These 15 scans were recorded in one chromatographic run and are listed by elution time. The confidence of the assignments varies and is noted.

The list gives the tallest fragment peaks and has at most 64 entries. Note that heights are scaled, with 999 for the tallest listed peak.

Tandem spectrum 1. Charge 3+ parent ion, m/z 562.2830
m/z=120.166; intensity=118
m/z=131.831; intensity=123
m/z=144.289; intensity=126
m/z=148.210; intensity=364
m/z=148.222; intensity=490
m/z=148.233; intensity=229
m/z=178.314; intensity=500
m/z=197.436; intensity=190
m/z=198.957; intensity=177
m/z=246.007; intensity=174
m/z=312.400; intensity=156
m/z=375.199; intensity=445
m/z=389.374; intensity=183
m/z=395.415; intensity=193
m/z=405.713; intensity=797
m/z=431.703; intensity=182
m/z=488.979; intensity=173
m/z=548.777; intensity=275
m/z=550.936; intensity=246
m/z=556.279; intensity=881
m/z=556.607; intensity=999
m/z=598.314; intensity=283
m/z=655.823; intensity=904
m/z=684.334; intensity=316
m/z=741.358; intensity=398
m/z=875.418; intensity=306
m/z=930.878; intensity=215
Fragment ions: nothing assigned
Possible sequences: none found

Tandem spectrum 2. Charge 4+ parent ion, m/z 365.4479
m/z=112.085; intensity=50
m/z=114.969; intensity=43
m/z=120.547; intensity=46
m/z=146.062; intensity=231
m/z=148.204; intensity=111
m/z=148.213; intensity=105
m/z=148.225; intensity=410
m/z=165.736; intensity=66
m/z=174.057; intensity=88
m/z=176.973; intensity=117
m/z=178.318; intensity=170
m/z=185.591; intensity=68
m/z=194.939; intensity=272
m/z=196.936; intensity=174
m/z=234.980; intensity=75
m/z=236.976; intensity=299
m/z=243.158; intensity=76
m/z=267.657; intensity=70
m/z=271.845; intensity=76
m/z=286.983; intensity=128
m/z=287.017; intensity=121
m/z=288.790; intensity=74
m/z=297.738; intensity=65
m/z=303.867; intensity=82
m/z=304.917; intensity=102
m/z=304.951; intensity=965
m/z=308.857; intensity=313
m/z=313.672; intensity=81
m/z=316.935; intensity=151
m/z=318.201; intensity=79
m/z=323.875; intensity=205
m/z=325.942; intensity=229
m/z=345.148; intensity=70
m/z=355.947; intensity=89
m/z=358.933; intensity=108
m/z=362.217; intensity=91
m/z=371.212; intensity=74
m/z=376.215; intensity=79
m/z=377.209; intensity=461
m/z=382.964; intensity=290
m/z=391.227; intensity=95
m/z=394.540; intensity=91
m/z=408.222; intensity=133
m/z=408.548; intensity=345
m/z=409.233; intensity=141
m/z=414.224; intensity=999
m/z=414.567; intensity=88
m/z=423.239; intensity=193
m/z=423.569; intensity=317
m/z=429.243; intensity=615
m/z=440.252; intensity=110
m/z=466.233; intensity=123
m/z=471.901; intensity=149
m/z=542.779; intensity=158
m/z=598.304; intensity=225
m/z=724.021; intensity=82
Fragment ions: nothing assigned
Possible sequences: unknown

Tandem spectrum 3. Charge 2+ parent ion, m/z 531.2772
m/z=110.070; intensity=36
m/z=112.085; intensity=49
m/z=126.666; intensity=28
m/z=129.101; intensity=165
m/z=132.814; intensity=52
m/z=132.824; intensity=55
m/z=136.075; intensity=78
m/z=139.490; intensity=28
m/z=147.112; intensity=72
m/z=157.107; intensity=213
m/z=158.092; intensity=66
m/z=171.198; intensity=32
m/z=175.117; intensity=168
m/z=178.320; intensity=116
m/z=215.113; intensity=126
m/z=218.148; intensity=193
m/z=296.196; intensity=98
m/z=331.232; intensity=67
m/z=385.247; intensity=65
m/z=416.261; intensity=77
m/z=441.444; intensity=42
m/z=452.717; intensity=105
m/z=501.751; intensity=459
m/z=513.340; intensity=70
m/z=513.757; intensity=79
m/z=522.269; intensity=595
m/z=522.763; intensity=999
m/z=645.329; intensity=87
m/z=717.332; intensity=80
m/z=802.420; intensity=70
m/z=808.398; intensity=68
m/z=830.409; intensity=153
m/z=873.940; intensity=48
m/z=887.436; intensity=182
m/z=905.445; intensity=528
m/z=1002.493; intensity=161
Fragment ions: 175.117 = y1 +R | 645.329 = y7 | 808.398 = y8 +Y | 905.445 = y9 +P | 717.332 = b7 | 830.409 = b8 +L | 887.436 = b9 +G | 157.107 = y1-H2O | 158.092 = y1-NH3 | 215.113 = y2-NH3 | 802.420 = a8 | 522.269 = prec-H2O 2+ | 522.763 = prec-NH3 2+ | 112.085 = immonium R-NH3 | 136.075 = immonium Y
Possible sequences:
* RPYDAGGLGR | 95%
Molecular formula: C45H72N16O14; Mass error: -1.5 ppm; Bonds covered: 6 of 9

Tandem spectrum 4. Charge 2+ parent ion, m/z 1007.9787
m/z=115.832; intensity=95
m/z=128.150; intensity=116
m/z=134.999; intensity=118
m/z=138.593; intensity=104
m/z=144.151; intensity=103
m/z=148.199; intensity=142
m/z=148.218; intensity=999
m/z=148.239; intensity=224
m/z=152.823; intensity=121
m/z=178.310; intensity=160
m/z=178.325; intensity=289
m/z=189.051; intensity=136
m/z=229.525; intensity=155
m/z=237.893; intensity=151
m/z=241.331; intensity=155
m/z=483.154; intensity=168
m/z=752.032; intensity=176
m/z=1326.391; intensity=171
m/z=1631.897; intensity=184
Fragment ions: nothing assigned
Possible sequences: no confident match

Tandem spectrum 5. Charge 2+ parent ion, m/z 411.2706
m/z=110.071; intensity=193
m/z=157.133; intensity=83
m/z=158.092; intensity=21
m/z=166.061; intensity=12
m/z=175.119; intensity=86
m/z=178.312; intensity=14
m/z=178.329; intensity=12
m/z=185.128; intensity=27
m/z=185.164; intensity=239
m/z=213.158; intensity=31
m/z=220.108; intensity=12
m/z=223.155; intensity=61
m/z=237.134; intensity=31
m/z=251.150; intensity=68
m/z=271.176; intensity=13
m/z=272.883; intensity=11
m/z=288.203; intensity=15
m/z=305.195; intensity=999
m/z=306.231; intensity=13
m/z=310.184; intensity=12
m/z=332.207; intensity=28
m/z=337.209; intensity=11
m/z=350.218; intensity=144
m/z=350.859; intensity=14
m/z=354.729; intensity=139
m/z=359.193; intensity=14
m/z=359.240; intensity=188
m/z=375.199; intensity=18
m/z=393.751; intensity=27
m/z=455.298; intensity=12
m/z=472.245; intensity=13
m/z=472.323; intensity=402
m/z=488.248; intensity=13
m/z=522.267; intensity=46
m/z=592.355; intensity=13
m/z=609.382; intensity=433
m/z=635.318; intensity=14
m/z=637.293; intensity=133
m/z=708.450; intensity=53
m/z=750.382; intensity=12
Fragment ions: 175.119 = y1 +R | 288.203 = y2 +L | 359.240 = y3 +A | 472.323 = y4 +L | 609.382 = y5 +H | 305.195 = y5 2+ | 708.450 = y6 +V | 354.729 = y6 2+ | 213.158 = b2 +LV | 350.218 = b3 +H | 158.092 = y1-NH3 | 271.176 = y2-NH3 | 455.298 = y4-NH3 | 592.355 = y5-NH3 | 332.207 = b3-H2O | 185.164 = a2 | 157.133 = int LA-CO | 185.128 = int LA | 223.155 = int HL-CO | 237.134 = int VH | 251.150 = int HL | 110.071 = immonium H
Possible sequences:
* LVHLALR | 90%
Molecular formula: C38H68N12O8; Mass error: -2.0 ppm; Bonds covered: 6 of 6

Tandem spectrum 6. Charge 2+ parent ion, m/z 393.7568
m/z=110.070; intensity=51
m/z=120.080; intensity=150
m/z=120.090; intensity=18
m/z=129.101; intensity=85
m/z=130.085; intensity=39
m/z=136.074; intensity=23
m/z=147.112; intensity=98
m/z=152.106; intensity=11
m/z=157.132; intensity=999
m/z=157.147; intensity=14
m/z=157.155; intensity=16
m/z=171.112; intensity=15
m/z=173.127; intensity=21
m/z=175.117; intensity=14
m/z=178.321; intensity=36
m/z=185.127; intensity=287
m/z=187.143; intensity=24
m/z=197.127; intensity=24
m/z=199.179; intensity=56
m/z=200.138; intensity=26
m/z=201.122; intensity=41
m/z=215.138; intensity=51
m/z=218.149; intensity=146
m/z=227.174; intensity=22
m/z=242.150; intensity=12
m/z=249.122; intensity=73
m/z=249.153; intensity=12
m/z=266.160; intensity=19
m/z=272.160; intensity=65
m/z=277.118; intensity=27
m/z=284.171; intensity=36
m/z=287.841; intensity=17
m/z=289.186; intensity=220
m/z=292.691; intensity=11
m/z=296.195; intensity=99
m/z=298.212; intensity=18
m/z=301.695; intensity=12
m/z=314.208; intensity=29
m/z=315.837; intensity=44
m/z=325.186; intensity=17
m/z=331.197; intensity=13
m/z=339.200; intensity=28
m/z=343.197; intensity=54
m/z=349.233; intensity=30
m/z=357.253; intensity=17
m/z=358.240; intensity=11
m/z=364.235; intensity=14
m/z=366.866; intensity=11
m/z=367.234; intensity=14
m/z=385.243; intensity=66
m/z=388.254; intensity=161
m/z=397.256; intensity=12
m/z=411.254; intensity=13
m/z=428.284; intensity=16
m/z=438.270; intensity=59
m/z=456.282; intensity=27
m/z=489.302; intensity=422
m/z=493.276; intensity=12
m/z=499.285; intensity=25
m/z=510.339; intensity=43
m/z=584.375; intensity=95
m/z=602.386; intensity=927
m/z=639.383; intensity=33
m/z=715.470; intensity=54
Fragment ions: 147.112 = y1 +K | 218.149 = y2 +A | 289.186 = y3 +A | 388.254 = y4 +V | 489.302 = y5 +T | 602.386 = y6 +L | 301.695 = y6 2+ | 715.470 = y7 +L | 358.240 = y7 2+ | 185.127 = b2 +AL | 298.212 = b3 +L | 129.101 = y1-H2O | 130.085 = y1-NH3 | 200.138 = y2-H2O | 201.122 = y2-NH3 | 272.160 = y3-NH3 | 584.375 = y6-H2O | 292.691 = y6-H2O 2+ | 349.233 = y7-H2O 2+ | 157.132 = a2 | 385.243 = prec-NH3 2+ | 171.112 = int VA | 187.143 = int LT-CO | 197.127 = int LT-H2O | 199.179 = int LL-CO | 215.138 = int LT | 227.174 = int LL | 242.150 = int VAA | 296.195 = int LTV-H2O | 314.208 = int LTV | 343.197 = int TVAA
Possible sequences:
* ALLTVAAK | 98%
Molecular formula: C36H67N9O10; Mass error: -2.6 ppm; Bonds covered: 7 of 7

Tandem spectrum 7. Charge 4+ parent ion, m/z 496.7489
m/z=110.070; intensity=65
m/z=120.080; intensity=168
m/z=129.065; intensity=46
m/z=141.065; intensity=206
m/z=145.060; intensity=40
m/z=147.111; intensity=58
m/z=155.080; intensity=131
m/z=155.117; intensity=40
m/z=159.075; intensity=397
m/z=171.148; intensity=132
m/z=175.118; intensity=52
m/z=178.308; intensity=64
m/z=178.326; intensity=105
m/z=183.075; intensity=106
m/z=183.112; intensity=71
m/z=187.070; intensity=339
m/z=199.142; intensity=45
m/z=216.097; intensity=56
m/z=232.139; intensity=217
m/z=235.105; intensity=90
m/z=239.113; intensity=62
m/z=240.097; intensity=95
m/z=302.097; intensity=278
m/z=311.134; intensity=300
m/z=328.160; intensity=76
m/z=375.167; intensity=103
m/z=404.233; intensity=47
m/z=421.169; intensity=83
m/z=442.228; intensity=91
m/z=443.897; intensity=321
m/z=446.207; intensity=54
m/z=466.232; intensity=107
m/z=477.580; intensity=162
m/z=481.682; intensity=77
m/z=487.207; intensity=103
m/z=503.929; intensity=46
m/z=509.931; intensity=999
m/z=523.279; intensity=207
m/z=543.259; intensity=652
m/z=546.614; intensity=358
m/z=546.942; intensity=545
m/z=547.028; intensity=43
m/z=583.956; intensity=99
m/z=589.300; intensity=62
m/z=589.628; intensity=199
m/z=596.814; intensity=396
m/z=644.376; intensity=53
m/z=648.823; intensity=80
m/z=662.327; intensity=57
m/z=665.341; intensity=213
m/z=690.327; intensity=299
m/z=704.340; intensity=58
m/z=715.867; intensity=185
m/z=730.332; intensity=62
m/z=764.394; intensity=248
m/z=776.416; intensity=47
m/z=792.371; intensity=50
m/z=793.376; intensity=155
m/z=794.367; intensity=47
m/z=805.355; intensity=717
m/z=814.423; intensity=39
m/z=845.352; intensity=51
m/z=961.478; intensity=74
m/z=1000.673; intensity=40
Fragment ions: 175.118 = y1 +R | 232.139 = y2 +G | 662.327 = y6 | 523.279 = y10 2+ | 596.814 = y11 2+ +F | 665.341 = y12 2+ +H | 443.897 = y12 3+ | 715.867 = y13 2+ +T | 477.580 = y13 3+ | 764.394 = y14 2+ +P | 509.931 = y14 3+ | 546.614 = b15 3+ | 183.075 = b2-H2O | 311.134 = b3-H2O | 328.160 = int AQQ | 110.070 = immonium H | 120.080 = immonium F
Possible sequences:
* EAQQPTHFGGIRPAFDGR | 98%
Molecular formula: C87H130N28O26; Mass error: -2.3 ppm; Bonds covered: 9 of 17

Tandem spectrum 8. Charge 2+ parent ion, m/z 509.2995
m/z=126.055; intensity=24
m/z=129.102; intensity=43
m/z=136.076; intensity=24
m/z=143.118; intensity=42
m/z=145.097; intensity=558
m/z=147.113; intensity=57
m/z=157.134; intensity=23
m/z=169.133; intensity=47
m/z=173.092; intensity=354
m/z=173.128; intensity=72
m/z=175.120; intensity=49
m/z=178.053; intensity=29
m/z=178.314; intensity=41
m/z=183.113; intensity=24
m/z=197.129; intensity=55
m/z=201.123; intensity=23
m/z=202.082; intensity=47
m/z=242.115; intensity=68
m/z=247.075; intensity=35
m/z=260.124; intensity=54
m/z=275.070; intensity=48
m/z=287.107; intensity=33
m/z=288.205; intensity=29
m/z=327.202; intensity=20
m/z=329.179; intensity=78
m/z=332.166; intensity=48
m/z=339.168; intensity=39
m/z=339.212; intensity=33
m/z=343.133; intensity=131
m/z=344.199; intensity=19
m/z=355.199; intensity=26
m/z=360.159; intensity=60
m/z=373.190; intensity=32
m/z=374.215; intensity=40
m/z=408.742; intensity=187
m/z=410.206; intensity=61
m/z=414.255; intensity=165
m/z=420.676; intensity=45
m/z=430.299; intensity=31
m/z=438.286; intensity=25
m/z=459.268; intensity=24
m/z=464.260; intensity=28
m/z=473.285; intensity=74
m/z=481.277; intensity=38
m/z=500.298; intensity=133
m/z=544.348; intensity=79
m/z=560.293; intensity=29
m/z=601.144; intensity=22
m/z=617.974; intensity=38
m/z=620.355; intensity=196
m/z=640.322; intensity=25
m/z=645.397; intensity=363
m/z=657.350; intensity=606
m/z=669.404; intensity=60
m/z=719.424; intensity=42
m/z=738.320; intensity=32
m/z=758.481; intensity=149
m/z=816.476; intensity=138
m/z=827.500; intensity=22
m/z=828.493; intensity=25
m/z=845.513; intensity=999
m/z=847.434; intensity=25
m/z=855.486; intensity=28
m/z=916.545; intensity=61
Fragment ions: 147.113 = y1 +K | 430.299 = y4 +GLI | 544.348 = y5 +N | 645.397 = y6 +T | 758.481 = y7 +L | 845.513 = y8 +S | 916.545 = y9 +A | 173.092 = b2 +TA | 260.124 = b3 +S | 129.102 = y1-H2O | 827.500 = y8-H2O | 828.493 = y8-NH3 | 414.255 = y8-H2O 2+ | 242.115 = b3-H2O | 355.199 = b4-H2O | 145.097 = a2 | 500.298 = prec-H2O 2+ | 173.128 = int SL-CO | 183.113 = int SL-H2O | 201.123 = int SL
Possible sequences:
* TASLTNGLIK | 99%
Molecular formula: C44H80N12O15; Mass error: -2.1 ppm; Bonds covered: 7 of 9

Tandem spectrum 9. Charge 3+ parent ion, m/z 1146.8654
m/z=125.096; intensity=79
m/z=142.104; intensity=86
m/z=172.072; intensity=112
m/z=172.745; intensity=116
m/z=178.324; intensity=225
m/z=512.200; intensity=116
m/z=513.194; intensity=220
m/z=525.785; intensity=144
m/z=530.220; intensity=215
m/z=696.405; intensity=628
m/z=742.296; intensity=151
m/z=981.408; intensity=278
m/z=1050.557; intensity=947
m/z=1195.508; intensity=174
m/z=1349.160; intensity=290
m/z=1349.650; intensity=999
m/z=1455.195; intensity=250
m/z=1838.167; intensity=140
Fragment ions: 696.405 = y7 | 1050.557 = y10 +PQE | 525.785 = y10 2+ | 1349.160 = y27 2+ | 1455.195 = y29 2+ +PD | 172.072 = b2 +NG | 530.220 = b6 | 742.296 = b8 +PD | 513.194 = b6-NH3
Possible sequences:
* NGASAEPDPPGFNHSEDPSPTAAAAPQEPPANIGK | 60%
* another sequence or form | 40%

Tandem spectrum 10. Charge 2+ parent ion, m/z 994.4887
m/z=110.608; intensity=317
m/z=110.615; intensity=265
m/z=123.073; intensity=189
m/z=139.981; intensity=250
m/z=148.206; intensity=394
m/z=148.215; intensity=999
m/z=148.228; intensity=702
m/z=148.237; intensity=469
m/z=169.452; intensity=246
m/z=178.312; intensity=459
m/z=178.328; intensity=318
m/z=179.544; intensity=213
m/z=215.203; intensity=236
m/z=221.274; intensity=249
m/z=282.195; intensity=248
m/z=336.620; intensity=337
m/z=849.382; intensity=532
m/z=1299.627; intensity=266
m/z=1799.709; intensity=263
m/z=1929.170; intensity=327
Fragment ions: nothing assigned
Possible sequences: no confident match

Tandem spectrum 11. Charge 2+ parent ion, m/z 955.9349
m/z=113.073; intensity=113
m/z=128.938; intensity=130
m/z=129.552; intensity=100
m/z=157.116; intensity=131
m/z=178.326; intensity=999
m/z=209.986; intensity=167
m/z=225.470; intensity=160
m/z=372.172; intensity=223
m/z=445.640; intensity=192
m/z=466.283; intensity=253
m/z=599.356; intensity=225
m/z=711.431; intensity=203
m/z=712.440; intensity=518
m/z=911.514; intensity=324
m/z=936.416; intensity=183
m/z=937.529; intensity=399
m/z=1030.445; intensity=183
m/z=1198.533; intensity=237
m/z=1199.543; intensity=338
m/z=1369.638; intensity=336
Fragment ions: nothing assigned
Possible sequences: unknown

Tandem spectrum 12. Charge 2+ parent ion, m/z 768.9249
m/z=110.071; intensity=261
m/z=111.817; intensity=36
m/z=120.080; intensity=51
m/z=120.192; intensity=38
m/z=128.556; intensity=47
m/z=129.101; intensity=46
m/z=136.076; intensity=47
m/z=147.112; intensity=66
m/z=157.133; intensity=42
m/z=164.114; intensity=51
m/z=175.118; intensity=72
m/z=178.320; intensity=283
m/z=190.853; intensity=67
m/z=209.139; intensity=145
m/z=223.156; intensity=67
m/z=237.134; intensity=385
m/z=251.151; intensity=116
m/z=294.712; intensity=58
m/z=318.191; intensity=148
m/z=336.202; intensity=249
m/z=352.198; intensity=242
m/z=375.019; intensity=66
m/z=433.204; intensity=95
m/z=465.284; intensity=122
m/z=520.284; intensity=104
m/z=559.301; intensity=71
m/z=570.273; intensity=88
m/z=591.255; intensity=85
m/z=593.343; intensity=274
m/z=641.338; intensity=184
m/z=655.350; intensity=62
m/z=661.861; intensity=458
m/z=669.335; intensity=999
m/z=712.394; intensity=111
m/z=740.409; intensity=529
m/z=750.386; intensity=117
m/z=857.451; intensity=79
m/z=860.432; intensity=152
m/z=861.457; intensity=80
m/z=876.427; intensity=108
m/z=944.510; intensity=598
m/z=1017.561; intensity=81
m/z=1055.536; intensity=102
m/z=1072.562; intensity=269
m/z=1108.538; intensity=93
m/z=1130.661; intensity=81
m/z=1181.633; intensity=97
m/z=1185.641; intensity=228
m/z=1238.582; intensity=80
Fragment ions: nothing assigned
Possible sequences: unknown

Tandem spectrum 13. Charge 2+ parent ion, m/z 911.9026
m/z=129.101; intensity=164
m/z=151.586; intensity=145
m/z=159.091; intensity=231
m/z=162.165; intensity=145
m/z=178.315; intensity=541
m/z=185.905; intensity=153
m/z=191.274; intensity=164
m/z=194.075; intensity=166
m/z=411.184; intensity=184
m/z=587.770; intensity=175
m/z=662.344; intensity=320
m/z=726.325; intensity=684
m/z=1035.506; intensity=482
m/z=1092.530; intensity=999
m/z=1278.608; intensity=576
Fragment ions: 662.344 = y6 | 1035.506 = y9 +PEF | 1092.530 = y10 +G | 1278.608 = y11 +W | 159.091 = immonium W
Possible sequences:
* EDGGWWGPEFPSTTTR | 90%
Molecular formula: C82H111N21O27; Mass error: -2.8 ppm; Bonds covered: 4 of 15

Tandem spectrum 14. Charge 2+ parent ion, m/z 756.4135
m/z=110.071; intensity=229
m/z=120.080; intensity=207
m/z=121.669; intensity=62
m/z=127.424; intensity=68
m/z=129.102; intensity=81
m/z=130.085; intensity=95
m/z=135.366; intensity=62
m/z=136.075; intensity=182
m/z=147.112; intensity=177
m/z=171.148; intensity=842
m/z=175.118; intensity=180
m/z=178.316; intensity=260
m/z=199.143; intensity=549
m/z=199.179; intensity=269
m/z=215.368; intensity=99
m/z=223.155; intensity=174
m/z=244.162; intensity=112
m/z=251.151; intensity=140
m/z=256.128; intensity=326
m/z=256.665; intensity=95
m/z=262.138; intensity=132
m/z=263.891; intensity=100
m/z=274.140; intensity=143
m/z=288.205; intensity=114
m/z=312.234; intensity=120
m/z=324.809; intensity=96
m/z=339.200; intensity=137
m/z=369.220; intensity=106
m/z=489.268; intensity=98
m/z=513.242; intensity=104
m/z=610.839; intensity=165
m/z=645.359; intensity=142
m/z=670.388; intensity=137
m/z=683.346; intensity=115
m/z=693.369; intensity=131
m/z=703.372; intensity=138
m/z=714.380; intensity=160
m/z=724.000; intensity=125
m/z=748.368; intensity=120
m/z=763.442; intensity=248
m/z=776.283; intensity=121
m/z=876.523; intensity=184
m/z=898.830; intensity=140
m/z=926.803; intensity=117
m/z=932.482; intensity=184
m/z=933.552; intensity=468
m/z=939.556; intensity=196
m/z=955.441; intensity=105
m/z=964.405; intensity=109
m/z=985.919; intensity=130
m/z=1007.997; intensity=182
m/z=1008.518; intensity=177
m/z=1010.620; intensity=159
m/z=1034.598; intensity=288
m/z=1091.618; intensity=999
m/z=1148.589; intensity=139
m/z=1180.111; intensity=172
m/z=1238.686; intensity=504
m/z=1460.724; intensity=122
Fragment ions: 175.118 = y1 +R | 288.205 = y2 +L | 763.442 = y6 | 876.523 = y7 +L | 933.552 = y8 +G | 1034.598 = y9 +T | 1091.618 = y10 +G | 1238.686 = y11 +F | 274.140 = b3 +SSV | 610.839 = y11-H2O 2+ | 256.128 = b3-H2O | 120.080 = immonium F | 136.075 = immonium Y
Possible sequences:
* SSVFGTGLNYVVLR | 99%
Molecular formula: C69H110N18O20; Mass error: -1.3 ppm; Bonds covered: 8 of 13

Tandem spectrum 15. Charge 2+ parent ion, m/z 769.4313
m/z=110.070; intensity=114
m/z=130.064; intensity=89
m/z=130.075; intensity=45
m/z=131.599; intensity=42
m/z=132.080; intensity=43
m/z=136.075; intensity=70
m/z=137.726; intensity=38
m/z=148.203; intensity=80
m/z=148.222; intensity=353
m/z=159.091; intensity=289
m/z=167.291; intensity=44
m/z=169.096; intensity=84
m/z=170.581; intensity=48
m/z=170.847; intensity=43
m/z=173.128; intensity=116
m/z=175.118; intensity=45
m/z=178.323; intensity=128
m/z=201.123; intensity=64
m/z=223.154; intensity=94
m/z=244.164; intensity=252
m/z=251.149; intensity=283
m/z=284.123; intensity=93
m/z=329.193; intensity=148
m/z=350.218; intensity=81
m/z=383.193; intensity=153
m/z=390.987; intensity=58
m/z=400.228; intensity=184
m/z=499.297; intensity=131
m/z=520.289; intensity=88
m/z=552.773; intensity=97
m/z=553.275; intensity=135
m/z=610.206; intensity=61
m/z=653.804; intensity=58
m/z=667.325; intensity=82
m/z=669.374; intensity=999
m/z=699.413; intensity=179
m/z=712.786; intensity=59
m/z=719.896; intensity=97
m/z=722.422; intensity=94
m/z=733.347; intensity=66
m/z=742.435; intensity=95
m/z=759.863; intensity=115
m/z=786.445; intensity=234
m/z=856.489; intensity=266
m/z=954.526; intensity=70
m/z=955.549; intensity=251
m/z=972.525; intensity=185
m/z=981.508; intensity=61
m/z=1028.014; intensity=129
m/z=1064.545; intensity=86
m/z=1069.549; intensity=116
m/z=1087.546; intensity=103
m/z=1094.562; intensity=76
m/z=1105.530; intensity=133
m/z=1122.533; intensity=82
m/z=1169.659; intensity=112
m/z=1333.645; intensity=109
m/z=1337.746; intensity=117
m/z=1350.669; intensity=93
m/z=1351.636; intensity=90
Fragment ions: 244.164 = y2 +PK | 742.435 = y7 | 856.489 = y8 +N | 955.549 = y9 +V | 1169.659 = y11 +DV | 1337.746 = y13 +PA | 669.374 = y13 2+ | 719.896 = y14 2+ +T | 201.123 = b2 +VT | 173.128 = a2 | 284.123 = int PAD | 383.193 = int PADV
Possible sequences:
* VTPADVVNSINALPK | 95%
Molecular formula: C68H116N18O22; Mass error: -2.0 ppm; Bonds covered: 7 of 14

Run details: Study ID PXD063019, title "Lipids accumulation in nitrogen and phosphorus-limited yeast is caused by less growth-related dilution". The study covers Yarrowia lipolytica and Rhodotorula toruloides. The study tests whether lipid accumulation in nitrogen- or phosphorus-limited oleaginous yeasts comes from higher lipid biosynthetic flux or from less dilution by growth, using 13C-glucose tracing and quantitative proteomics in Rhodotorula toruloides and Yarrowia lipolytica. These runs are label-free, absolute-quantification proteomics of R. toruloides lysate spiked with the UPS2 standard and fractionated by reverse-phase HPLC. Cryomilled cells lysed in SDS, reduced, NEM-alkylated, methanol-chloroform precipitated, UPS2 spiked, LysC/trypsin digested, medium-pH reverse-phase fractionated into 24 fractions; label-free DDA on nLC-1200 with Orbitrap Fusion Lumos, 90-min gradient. Sample details: strain: IFO0880; material: cells; method: label-free data-dependent acquisition, Orbitrap Fusion Lumos. The proteins were cleaved with trypsin. Precursor fragmentation: HCD.